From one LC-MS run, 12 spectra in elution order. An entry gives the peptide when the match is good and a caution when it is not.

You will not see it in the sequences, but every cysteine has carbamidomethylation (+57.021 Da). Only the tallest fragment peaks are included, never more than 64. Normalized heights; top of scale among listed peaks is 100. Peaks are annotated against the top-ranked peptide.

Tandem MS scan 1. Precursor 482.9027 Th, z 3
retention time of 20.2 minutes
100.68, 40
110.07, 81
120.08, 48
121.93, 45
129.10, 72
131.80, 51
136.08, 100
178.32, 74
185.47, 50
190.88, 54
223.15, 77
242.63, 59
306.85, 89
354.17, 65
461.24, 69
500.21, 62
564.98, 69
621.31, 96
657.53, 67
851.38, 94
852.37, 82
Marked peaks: none made
Best candidate: unassigned

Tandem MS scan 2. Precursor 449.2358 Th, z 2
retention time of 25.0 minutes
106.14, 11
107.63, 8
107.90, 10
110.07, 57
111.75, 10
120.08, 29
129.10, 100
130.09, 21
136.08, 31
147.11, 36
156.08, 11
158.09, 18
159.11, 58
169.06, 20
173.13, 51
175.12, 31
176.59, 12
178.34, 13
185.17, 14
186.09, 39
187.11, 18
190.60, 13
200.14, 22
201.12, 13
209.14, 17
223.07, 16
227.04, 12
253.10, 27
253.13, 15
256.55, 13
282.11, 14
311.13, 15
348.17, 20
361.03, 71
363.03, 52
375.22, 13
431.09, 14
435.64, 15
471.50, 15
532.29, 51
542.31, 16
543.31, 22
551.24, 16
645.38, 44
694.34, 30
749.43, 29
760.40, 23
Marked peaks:
| m/z | ion |
|---|---|
| 175.12 | y1 |
| 532.29 | y4 |
| 645.38 | y5 |
| 760.40 | y6 |
| 253.10 | b2 |
| 158.09 | y1-NH3 |
| 348.17 | b3-H2O |
| 110.07 | imm. H |
| 136.08 | imm. Y |
Best candidate: HDLPPYR
Posterior probability: 80%

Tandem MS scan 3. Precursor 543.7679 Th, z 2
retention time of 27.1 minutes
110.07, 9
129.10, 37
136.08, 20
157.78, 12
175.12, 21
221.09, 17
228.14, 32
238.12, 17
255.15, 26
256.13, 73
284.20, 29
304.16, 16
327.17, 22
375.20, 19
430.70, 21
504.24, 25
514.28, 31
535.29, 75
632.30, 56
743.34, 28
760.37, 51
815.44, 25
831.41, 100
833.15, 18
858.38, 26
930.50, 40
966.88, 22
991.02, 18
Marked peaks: none made
Best candidate: unassigned

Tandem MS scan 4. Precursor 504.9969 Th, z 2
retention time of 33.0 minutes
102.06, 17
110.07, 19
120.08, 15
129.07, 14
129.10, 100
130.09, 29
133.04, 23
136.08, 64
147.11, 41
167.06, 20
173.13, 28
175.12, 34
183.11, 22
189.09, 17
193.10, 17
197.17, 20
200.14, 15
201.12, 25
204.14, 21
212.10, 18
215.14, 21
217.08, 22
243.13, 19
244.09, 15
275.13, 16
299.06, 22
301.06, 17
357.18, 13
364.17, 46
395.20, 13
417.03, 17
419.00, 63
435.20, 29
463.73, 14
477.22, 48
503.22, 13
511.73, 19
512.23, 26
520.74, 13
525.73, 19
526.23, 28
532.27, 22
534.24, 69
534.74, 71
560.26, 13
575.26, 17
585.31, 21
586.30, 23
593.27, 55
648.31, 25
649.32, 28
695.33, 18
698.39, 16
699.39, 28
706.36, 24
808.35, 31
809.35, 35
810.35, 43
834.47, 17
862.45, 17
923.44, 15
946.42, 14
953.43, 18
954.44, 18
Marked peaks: none made
Best candidate: unidentified

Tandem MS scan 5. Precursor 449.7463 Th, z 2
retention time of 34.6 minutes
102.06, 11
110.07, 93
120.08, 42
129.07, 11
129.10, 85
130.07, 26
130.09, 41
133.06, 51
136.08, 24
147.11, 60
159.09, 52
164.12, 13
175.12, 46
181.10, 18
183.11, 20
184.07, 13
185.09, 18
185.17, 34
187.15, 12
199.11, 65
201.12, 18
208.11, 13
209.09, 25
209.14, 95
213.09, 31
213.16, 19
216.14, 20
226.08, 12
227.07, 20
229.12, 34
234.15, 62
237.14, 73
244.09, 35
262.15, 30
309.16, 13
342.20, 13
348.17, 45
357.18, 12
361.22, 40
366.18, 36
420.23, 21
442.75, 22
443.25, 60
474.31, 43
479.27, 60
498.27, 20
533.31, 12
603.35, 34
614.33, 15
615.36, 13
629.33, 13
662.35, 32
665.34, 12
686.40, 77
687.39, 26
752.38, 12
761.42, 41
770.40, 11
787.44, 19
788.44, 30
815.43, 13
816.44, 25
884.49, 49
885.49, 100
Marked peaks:
| m/z | ion |
|---|---|
| 147.11 | y1 |
| 234.15 | y2 |
| 533.31 | y5 |
| 662.35 | y6 |
| 761.42 | y7 |
| 237.14 | b2 |
| 366.18 | b3 |
| 665.34 | b6 |
| 752.38 | b7 |
| 129.10 | y1-H2O |
| 130.09 | y1-NH3 |
| 216.14 | y2-H2O |
| 348.17 | b3-H2O |
| 209.14 | a2 |
| 102.06 | imm. E |
| 110.07 | imm. H |
Best candidate: HVEKNGSK
Posterior probability: 80%

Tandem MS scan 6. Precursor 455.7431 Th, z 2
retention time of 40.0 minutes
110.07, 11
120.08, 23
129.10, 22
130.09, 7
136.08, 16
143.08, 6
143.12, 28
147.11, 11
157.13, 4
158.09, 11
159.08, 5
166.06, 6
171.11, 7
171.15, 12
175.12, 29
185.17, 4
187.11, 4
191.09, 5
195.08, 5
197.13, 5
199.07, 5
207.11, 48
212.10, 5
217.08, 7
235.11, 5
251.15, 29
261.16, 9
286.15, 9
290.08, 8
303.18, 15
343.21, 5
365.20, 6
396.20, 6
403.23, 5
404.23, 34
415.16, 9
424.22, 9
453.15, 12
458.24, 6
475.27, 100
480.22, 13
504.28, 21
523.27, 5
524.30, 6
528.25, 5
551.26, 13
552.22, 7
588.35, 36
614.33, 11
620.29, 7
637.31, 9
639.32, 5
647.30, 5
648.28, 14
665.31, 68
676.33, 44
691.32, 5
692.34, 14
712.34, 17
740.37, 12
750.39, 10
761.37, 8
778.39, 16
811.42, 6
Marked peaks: none made
Best candidate: not identified

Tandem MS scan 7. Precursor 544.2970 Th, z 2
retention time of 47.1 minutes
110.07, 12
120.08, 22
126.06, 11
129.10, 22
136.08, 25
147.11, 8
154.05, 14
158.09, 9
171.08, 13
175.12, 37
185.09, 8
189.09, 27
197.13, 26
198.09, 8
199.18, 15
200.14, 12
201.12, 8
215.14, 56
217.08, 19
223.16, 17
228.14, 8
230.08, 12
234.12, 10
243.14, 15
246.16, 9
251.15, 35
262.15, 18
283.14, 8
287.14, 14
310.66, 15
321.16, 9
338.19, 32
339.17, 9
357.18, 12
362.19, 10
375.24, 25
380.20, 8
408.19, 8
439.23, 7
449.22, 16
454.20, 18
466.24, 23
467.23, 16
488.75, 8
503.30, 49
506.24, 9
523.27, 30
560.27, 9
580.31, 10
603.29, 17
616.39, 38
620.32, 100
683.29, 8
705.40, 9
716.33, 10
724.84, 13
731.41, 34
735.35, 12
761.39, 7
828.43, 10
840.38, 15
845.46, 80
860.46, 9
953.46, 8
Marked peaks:
| m/z | ion |
|---|---|
| 175.12 | y1 |
| 262.15 | y2 |
| 503.30 | y4 |
| 731.41 | y6 |
| 845.46 | y7 |
| 243.14 | b2 |
| 357.18 | b3 |
| 158.09 | y1-NH3 |
| 828.43 | y7-NH3 |
| 339.17 | b3-H2O |
| 215.14 | a2 |
Best candidate: ELNEVLQSR
Posterior probability: 70%

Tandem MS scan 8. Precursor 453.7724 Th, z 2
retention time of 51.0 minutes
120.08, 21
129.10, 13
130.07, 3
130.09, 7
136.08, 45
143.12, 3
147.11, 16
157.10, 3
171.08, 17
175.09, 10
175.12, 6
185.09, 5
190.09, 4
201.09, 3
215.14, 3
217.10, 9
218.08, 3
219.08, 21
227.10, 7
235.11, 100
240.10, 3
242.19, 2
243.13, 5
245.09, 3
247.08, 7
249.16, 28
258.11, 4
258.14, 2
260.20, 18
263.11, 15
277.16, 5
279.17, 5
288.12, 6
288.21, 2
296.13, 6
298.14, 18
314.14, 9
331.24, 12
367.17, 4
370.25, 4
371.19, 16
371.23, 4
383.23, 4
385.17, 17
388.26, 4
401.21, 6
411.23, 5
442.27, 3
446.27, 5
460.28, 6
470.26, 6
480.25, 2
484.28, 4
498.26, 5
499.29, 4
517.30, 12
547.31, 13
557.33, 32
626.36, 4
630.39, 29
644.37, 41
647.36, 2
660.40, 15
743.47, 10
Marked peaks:
| m/z | ion |
|---|---|
| 147.11 | y1 |
| 260.20 | y2 |
| 388.26 | y3 |
| 517.30 | y4 |
| 630.39 | y5 |
| 743.47 | y6 |
| 277.16 | b2 |
| 129.10 | y1-H2O |
| 130.09 | y1-NH3 |
| 242.19 | y2-H2O |
| 370.25 | y3-H2O |
| 371.23 | y3-NH3 |
| 499.29 | y4-H2O |
| 249.16 | a2 |
| 484.28 | LLEQ internal |
| 136.08 | imm. Y |
Best candidate: YLLEQIK
Posterior probability: 80%
Close rivals: YLLEQLK (confidence 5%); YIIEQIK (confidence 5%)
These differ only by I and L, which have the same mass.
Apparently also in the isolation window: DFSPEALK, charge 2, m/z 453.74; its peaks: b2 263.11, y3 331.24, y4 460.28, y5 557.33, y6 644.37

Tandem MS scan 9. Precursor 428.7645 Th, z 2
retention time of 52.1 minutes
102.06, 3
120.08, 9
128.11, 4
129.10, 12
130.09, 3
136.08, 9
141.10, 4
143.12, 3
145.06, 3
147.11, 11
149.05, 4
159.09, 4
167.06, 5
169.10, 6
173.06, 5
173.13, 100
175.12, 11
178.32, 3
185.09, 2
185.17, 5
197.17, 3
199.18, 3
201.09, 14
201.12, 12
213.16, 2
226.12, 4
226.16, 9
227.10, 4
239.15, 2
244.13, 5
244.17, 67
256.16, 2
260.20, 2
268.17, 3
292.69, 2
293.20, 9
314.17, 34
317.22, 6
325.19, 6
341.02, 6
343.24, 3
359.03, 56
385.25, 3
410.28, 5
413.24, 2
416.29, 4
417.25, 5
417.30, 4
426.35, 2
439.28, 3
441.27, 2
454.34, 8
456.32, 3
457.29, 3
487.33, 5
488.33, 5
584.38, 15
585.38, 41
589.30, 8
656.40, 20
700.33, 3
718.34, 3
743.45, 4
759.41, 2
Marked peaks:
| m/z | ion |
|---|---|
| 147.11 | y1 |
| 244.17 | y2 |
| 343.24 | y3 |
| 456.32 | y4 |
| 656.40 | y6 |
| 385.25 | y7++ |
| 201.12 | b2 |
| 129.10 | y1-H2O |
| 130.09 | y1-NH3 |
| 226.16 | y2-H2O |
| 173.13 | a2 |
| 314.17 | IAE internal |
| 413.24 | AELV internal |
| 102.06 | imm. E |
Best candidate: SIAELVPK
Posterior probability: 85%
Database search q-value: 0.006

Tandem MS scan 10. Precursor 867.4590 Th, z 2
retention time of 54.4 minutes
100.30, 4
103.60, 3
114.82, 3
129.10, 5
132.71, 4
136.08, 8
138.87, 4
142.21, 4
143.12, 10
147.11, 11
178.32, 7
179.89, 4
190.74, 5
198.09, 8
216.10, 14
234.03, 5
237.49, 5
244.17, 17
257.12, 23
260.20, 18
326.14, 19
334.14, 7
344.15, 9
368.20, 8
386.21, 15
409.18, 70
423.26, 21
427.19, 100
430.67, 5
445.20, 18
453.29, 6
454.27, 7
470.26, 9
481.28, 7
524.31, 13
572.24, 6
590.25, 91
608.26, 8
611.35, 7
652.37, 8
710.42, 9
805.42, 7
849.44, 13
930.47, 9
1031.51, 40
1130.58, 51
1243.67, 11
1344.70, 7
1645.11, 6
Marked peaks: none made
Best candidate: none found

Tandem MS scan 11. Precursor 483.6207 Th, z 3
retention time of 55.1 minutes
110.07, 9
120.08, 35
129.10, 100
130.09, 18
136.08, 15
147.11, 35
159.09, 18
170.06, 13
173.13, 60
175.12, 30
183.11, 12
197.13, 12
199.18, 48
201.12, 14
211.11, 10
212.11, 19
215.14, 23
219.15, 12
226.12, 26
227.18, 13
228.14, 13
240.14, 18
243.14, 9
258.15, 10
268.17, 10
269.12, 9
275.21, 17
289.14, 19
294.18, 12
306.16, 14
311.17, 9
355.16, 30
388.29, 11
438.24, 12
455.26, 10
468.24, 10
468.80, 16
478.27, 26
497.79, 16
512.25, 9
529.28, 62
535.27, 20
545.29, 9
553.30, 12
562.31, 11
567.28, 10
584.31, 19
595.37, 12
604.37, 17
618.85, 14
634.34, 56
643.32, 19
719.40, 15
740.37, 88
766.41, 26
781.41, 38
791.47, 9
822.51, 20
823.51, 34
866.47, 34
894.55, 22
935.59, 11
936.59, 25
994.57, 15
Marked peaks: none made
Best candidate: unassigned

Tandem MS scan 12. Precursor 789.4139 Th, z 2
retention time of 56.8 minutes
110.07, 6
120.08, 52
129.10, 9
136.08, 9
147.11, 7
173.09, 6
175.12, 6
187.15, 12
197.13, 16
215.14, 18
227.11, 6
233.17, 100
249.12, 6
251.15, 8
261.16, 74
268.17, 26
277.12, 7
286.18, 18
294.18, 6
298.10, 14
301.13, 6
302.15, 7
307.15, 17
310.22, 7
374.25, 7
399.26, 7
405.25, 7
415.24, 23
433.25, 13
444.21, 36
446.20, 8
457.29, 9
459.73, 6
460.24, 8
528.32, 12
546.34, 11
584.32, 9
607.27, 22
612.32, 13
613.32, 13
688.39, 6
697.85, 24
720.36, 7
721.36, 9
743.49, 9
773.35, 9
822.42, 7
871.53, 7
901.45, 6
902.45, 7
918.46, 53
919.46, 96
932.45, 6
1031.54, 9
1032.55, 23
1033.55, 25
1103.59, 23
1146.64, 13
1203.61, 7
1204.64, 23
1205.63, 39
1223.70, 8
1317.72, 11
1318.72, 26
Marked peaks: none made
Best candidate: no peptide assigned

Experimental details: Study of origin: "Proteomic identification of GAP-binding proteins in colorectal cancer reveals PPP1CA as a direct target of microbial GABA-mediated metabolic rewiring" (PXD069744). Origin (species): Homo sapiens. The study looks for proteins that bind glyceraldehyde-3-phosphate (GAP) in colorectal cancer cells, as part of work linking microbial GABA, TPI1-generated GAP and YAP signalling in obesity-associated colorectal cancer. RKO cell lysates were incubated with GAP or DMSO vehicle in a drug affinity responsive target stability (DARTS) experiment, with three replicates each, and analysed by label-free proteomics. Conditions of this sample: strain: RKO; material: cell lysate; health: colorectal cancer; treatment: vehicle (DMSO). enzyme=trypsin. Fragmentation was carried out by HCD, with Orbitrap Fusion Lumos as the instrument.